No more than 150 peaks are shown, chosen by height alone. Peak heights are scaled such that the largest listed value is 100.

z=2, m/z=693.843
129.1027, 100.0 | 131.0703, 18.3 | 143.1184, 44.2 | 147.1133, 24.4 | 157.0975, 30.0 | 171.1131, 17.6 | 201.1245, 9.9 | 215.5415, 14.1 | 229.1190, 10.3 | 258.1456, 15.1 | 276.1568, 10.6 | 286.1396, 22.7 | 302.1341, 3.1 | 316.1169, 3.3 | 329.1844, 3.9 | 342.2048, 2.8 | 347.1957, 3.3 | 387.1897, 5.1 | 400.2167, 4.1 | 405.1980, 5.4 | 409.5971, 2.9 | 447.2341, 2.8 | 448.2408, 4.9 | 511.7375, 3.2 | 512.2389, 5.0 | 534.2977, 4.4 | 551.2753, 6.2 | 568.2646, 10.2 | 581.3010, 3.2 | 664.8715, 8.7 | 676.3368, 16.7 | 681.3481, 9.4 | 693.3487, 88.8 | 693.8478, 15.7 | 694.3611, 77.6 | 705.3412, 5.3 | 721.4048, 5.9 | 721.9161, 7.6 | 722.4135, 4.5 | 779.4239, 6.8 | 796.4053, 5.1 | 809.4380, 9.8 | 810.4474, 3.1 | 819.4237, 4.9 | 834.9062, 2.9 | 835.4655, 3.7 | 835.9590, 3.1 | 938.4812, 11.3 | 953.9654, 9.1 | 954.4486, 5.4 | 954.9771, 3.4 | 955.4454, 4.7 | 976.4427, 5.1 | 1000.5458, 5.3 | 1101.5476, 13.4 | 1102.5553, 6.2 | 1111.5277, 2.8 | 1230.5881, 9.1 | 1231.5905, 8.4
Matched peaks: y1 +K = 147.1133 | y2 +E = 276.1568 | y3 +E = 405.1980 | y4 +Y = 568.2646 | y5 +L = 681.3481 | y6 +K = 809.4380 | y7 +E = 938.4812 | y8 +Y = 1101.5476 | y8²⁺ = 551.2753 | y9 +E = 1230.5881 | b2 +GV = 157.0975 | b3 +E = 286.1396 | b7 = 819.4237 | b9 +YE = 1111.5277 | y3-H2O = 387.1897 | a2 = 129.1027 | a3 = 258.1456 | prec²⁺ = 693.8478 | internal-VE-CO = 201.1245 | internal-VE = 229.1190 | y6 M+1 = 810.4474 | y8 M+1 = 1102.5553 | y9 M+1 = 1231.5905
Putative peptide: GVEYEKLYEEK
Chance of being right: 99%
Close rivals: none
Modified residues: none
Explained intensity: 46%
Cleavages seen: 9 of 10
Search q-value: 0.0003
Species: Plasmodium falciparum
Neutral mass: 1385.671 Da
Order taken from the database: G1-V2

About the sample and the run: The sample was taken from Plasmodium falciparum 3D7. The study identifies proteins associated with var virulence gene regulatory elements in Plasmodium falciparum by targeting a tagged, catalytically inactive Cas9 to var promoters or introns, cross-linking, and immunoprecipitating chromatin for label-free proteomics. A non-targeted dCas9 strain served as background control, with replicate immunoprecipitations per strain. Cleavage enzyme: trypsin. Mass spectrometer Q Exactive HF-X, fragmentation HCD.